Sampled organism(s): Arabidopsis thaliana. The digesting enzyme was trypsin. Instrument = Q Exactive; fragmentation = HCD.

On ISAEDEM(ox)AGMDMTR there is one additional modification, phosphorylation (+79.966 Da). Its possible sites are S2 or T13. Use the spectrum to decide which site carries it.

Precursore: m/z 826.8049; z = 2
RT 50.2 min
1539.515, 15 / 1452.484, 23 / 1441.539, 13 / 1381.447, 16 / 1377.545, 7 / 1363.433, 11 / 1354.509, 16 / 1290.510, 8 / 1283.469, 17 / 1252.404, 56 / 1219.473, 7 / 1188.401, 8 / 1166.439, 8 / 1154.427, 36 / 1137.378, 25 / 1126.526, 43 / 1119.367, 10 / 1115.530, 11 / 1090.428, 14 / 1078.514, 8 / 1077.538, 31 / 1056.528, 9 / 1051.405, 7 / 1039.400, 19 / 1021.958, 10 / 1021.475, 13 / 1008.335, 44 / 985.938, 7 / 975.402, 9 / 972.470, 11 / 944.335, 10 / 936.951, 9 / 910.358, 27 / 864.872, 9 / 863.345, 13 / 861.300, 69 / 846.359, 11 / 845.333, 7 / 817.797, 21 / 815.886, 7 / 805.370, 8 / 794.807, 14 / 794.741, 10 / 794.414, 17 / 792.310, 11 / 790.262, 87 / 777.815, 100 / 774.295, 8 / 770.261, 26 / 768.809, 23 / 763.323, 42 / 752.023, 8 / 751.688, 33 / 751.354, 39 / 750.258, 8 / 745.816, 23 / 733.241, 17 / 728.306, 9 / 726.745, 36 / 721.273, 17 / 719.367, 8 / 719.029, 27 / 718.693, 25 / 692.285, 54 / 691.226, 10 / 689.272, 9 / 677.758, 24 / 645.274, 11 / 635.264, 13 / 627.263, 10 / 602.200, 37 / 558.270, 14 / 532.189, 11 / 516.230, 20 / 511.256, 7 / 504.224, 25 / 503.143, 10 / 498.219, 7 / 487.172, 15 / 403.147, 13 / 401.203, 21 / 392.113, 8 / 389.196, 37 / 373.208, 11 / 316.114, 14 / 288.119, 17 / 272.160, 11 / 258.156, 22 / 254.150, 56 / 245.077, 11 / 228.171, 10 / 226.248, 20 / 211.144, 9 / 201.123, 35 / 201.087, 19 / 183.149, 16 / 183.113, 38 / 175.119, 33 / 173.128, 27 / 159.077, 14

Evidence: y6 at 790.262, y7 at 861.300 and y10 at 1252.404. Fits T13. Does not fit S2. The modified residue is T13: ISAEDEM(ox)AGMDMT(ph)R.

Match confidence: confident, 99%
Peak annotations:
  159.077 int. SA
  173.128 a2
  175.119 y1
  183.113 b2-H2O
  201.087 int. AE
  201.123 b2
  245.077 int. ED
  254.150 b3-H2O
  258.156 y2-H3PO4
  272.160 b3
  288.119 int. SAE
  316.114 int. AED
  373.208 a4
  389.196 y3-H3PO4
  392.113 int. DEM(ox)
  401.203 b4
  403.147 int. SAED
  487.172 y3
  498.219 b5-H2O
  504.224 y4-H3PO4
  516.230 b5
  602.200 y4
  627.263 b6-H2O
  635.264 y5-H3PO4
  645.274 b6
  677.758 y12-H3PO4²⁺
  691.226 y11²⁺
  692.285 y6-H3PO4
  721.273 y13-H3PO4²⁺
  726.745 y12²⁺
  728.306 b7-CH4SO
  733.241 y5
  763.323 y7-H3PO4
  770.261 y13²⁺
  774.295 b7-H2O
  777.815 p-H3PO4²⁺
  790.262 y6
  792.310 b7
  794.807 p-CH4SO²⁺
  817.797 p-H2O²⁺
  845.333 b8-H2O
  861.300 y7
  863.345 b8
  910.358 y8-H3PO4
  944.335 y8-CH4SO
  1008.335 y8
  1039.400 y9-H3PO4
  1051.405 b10
  1119.367 y9-H2O
  1137.378 y9
  1154.427 y10-H3PO4
  1166.439 b11
  1188.401 y10-CH4SO
  1252.404 y10
  1283.469 y11-H3PO4
  1354.509 y12-H3PO4
  1363.433 y11-H2O
  1381.447 y11
  1441.539 y13-H3PO4
  1452.484 y12
  1539.515 y13